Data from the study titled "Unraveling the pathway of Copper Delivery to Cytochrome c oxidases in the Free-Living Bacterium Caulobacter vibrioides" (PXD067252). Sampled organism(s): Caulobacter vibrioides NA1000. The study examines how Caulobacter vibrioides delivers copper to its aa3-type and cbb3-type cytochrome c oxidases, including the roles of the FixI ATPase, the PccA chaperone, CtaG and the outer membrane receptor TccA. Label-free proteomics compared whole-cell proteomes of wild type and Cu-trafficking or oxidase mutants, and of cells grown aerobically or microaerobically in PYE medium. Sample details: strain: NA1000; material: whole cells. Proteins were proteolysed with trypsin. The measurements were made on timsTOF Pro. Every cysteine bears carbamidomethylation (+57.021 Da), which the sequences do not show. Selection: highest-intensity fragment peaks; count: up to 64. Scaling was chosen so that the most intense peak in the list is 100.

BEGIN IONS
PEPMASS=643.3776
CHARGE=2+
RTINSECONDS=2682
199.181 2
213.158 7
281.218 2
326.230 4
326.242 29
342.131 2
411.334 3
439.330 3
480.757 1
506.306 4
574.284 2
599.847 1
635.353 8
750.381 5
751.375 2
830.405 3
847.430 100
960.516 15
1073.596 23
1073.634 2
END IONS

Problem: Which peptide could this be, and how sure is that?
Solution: VILIPDEFLAR
Certainty: firm, 99%

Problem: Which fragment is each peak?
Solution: y4 at 506.306; y5 at 635.353; y6 at 750.381; y7 at 847.430; y8 at 960.516; y8++ at 480.757; y9 at 1073.596; b2 at 213.158; b3 at 326.242; b4 at 439.330; y7-NH3 at 830.405; a4 at 411.334; int. PDE at 342.131

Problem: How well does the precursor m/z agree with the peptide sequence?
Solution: The mass error is -2.7 ppm, as the calculated m/z is 643.3794.

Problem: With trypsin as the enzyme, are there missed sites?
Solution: Zero missed sites.

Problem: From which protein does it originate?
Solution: Quinolinate synthase (nadA, B8H2F3), residues 189 to 199.

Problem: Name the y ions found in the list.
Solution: y4, y5, y6, y7, y8 and y9.